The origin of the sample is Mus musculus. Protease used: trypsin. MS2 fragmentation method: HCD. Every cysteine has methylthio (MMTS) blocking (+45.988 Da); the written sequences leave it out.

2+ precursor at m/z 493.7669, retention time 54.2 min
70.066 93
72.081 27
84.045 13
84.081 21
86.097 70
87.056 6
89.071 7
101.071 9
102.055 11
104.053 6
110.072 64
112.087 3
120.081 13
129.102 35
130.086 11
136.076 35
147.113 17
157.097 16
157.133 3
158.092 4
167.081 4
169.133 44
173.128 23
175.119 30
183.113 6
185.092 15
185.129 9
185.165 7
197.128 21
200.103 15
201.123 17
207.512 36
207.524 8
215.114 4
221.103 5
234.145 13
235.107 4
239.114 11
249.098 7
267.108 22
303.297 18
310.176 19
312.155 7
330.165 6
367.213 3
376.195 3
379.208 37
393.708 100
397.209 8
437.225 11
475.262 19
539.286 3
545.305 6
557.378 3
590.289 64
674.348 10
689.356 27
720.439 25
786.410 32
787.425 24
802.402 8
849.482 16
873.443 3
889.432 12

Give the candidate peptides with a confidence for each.
ISPVDVNSR (prob. 0.99)

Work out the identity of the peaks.
393.71 (y7++), 70.07 (immonium P), 86.10 (immonium L/I), 590.29 (y5), 169.13 (int. PV-CO), 786.41 (y7), 175.12 (y1), 689.36 (y6), 72.08 (immonium V), 173.13 (a2), 197.13 (int. PV), 475.26 (y4), 201.12 (b2), 157.10 (int. SP-CO), 185.09 (int. SP), 437.23 (y8++), 312.16 (int. PVD), 183.11 (b2-H2O), 87.06 (immonium N), 167.08 (int. SP-H2O), 158.09 (y1-NH3), 376.20 (y3), 873.44 (y8), 112.09 (immonium R-NH3)

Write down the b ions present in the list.
b2.

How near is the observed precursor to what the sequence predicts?
The error is 0.0 ppm, given a calculated m/z of 493.7669.

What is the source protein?
Integrator complex subunit 13 (IntS13, Q8QZV7), residues 337 to 345.

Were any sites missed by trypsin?
Missed cleavages: none.